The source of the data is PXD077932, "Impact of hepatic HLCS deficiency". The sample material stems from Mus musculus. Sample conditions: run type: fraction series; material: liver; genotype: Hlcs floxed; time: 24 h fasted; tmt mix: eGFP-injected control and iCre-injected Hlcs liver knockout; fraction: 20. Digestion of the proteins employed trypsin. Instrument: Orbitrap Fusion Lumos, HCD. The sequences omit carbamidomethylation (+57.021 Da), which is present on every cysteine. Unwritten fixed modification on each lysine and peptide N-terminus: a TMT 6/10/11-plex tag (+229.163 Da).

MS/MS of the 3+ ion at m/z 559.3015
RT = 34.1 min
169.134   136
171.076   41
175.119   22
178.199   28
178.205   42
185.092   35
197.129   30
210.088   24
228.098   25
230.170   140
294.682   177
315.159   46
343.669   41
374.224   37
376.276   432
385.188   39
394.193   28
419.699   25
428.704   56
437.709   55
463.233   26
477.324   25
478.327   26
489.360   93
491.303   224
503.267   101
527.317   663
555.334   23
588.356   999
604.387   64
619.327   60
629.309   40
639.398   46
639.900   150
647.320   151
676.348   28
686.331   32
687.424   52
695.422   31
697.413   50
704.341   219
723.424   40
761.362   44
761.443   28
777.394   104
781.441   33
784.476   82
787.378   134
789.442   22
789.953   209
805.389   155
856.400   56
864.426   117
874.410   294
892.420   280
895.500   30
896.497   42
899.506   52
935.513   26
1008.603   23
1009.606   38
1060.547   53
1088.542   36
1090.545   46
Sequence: GSEGSGTSPVPDK [0.99]
Modifications: only the fixed ones
Elemental formula: C65[13C]8H120N16[15N]2O26
Monoisotopic mass: 1674.8830 Da
Error: -0.2 ppm
Intensity explained: 64%
Backbone bonds with an ion: 10 of 12
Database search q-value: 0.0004
Observed mass: 1674.883 Da
Stretches of unproven order: G1-S2, G4-S5
Fragment assignments: 376.276 (y1), 491.303 (y2), 588.356 (y3), 294.682 (y3²⁺), 687.424 (y4), 784.476 (y5), 374.224 (b2), 503.267 (b3), 647.320 (b5), 704.341 (b6), 805.389 (b7), 892.420 (b8), 1088.542 (b10), 629.309 (b5-H2O), 686.331 (b6-H2O), 787.378 (b7-H2O), 874.410 (b8-H2O), 619.327 (a5), 676.348 (a6), 777.394 (a7), 864.426 (a8), 1060.547 (a10), 169.134 (int(PV-CO)), 185.092 (int(SP)), 197.129 (int(PV)), 230.170 (cleaved tag)